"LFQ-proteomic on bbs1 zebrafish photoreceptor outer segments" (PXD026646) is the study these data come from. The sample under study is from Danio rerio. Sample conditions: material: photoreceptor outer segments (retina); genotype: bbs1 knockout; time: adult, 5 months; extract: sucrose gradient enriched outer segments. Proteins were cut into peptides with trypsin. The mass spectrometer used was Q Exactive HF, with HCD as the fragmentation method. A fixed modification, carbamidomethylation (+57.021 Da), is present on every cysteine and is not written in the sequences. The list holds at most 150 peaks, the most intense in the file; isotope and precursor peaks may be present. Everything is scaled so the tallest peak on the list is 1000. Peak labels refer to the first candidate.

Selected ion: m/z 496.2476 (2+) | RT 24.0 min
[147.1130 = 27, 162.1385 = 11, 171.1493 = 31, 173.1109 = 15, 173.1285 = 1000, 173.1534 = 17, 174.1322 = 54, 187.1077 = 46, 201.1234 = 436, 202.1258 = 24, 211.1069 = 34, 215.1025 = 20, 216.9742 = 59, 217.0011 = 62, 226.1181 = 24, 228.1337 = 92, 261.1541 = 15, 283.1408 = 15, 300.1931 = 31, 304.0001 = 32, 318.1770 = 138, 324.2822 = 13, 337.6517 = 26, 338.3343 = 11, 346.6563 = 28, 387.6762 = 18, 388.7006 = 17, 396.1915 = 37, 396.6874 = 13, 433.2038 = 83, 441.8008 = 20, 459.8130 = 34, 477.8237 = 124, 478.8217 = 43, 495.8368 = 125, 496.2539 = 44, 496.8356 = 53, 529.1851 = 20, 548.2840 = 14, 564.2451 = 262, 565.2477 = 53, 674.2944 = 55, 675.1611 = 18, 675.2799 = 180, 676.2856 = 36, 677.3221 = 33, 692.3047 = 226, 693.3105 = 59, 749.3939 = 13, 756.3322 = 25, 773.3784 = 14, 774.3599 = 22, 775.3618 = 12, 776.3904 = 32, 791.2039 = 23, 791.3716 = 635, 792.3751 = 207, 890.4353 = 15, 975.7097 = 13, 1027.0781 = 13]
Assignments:
147.1130	y1
173.1285	a2
174.1322	a2 isotope
201.1234	b2
202.1258	b2 isotope
228.1337	int. VQ
261.1541	y2
300.1931	b3
318.1770	y3
337.6517	y6-18^2
346.6563	y6^2
387.6762	y7-17^2
396.1915	y7^2
433.2038	y4
564.2451	y5
565.2477	y5 isotope
674.2944	y6-18
675.2799	y6-17
676.2856	y6-17 isotope
692.3047	y6
693.3105	y6 isotope
791.3716	y7
792.3751	y7 isotope
890.4353	y8
Interpretation: TVVQMDGNK
Chance of being right: 0.99
Runners-up: none found
Modifications: none; Monoisotopic mass: 990.4804 Da; Intensity explained: 77%; Cleavages seen: 8 of 8; Source protein: Fatty acid binding protein 1-A, liver (fabp1a, Q1AMT3); Position in protein: 81-89; Organism: Danio rerio; Observed mass: 990.481 Da; Order taken from the database: none